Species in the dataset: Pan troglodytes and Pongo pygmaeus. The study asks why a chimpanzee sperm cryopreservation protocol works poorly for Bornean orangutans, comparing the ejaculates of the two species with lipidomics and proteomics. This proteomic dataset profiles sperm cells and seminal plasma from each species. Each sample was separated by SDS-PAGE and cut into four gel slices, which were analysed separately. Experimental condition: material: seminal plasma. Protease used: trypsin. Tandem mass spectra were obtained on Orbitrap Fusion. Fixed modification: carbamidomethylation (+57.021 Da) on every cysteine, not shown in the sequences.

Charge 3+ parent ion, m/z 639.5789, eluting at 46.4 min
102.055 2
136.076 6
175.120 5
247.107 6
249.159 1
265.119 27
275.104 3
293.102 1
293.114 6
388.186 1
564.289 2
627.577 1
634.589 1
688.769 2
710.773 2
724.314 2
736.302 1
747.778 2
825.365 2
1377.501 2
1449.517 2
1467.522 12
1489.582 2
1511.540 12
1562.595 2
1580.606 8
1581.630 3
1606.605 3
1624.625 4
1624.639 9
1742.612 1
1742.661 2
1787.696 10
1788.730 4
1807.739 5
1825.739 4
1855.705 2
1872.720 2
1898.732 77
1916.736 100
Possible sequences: no reliable match
Precursor neutral mass: 1915.715 Da